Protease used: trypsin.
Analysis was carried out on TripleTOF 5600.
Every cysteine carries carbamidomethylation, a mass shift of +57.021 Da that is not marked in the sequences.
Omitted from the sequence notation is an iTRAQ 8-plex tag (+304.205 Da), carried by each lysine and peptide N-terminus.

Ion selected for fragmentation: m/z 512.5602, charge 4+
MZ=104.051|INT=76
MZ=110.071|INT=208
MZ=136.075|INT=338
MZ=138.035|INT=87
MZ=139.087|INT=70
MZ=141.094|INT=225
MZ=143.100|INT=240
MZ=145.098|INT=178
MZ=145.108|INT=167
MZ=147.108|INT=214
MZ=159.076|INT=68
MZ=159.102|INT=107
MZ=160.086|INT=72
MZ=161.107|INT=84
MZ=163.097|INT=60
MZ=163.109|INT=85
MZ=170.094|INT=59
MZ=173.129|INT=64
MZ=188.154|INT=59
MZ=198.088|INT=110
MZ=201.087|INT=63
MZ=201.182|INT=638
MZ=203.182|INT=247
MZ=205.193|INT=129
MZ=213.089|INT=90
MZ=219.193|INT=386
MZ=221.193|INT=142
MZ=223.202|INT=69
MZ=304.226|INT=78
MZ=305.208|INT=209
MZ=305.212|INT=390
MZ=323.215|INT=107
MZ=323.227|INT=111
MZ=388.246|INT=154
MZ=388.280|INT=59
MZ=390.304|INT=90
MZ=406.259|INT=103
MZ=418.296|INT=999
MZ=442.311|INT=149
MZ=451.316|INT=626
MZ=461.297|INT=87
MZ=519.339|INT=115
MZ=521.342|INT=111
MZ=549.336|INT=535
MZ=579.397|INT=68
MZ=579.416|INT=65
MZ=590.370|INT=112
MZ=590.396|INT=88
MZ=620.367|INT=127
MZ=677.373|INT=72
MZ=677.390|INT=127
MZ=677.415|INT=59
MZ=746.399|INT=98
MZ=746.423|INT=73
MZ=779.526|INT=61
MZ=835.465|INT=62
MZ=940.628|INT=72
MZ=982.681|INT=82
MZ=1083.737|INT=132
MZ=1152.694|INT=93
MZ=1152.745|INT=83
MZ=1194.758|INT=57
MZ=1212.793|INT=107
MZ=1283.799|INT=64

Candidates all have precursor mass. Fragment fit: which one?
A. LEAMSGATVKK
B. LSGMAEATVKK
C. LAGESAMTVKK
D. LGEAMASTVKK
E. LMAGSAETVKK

E (LMAGSAETVKK).

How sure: 0.99
Assigned peaks: 104.051 -> immonium M | 305.212 -> whole tag | 390.304 -> a(1) | 418.296 -> b(1) | 442.311 -> y(2) 2+ | 451.316 -> y(1) | 521.342 -> a(2) | 549.336 -> b(2) | 620.367 -> b(3) | 677.390 -> b(4) | 677.415 -> y(7)-NH3 2+ | 746.423 -> b(5)-H2O | 835.465 -> b(6) | 982.681 -> y(3) | 1083.737 -> y(4) | 1194.758 -> y(5)-H2O | 1212.793 -> y(5) | 1283.799 -> y(6)